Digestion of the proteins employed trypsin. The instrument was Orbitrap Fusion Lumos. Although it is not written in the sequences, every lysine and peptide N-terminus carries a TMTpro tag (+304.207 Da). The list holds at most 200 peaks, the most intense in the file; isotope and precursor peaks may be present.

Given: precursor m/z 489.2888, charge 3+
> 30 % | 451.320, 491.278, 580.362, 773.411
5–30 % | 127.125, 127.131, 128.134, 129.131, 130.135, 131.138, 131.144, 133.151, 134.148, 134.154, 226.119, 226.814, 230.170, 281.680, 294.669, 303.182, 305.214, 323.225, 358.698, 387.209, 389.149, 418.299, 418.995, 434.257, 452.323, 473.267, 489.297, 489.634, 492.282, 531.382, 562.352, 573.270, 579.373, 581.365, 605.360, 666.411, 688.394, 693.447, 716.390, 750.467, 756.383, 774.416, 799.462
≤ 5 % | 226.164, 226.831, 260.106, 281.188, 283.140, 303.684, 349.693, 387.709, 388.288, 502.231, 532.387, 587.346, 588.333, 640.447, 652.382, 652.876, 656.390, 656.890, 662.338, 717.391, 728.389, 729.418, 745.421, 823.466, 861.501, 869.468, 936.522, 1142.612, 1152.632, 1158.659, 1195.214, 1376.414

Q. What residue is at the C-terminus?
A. K = lysine.

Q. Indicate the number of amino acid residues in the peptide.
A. Residues: 8.

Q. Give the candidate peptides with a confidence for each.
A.
1. EGPQGIEK | firm

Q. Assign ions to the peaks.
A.
tag reporter	127.125
tag reporter	127.131
tag reporter	128.134
tag reporter	129.131
tag reporter	130.135
tag reporter	131.138
tag reporter	131.144
tag reporter	133.151
tag reporter	134.148
tag reporter	134.154
internal PQ	226.119
y1^2	226.164
y2-H2O^2	281.680
internal GPQ	283.140
cleaved tag	305.214
b1	434.257
y1	451.320
y1 M+1	452.323
b2-H2O	473.267
b2	491.278
b2 M+1	492.282
y2-H2O	562.352
y2	580.362
y2 M+1	581.365
b3	588.333
a4	688.394
y3	693.447
b4	716.390
b4 M+1	717.391
a5	745.421
y4	750.467
b5-NH3	756.383
b5	773.411
b5 M+1	774.416
y5-NH3	861.501
b6-NH3	869.468

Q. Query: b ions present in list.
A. b1, b2, b3, b4 and b5.

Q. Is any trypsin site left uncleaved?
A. No, none.

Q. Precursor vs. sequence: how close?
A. The expected m/z is 489.2884, making the error +0.8 ppm.